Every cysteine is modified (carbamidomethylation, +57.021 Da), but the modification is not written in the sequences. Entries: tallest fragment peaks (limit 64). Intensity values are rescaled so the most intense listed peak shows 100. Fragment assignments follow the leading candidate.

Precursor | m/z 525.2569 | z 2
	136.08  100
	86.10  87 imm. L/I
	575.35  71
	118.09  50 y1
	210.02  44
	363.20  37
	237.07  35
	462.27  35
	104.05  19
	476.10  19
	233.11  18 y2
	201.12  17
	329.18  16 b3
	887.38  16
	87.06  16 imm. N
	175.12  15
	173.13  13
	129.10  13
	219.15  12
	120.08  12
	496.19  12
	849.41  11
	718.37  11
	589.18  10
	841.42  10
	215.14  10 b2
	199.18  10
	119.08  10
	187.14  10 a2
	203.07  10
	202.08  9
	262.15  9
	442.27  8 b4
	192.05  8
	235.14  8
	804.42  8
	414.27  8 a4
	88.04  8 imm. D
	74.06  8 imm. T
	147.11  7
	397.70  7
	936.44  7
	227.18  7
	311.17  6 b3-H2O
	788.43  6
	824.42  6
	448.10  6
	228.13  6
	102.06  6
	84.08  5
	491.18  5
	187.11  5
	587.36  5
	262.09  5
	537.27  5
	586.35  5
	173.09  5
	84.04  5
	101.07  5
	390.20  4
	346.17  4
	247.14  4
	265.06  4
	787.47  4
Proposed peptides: {"LTNLSSNSDV": "confident"}
Modifications: none
Calculated monoisotopic mass: 1048.5037 Da
Matched intensity: 25%
Bond coverage: 5 of 9
Source protein: Trophoblast glycoprotein (TPBG, Q13641)
Order not shown by the fragments: L1-T2, S5-S8

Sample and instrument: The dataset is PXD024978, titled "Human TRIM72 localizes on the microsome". The sample was sourced from Homo sapiens. Conditions of this sample: strain: HEK293T; material: TRIM72-bound microvesicle fraction (size exclusion chromatography); genotype: overexpression of 2xStrep-tagged human TRIM72; time: 48 h after transfection; extract: streptactin affinity purification and size exclusion fraction, FASP digest. Proteolytic enzyme: trypsin. Acquisition details: instrument Q Exactive, fragmentation HCD.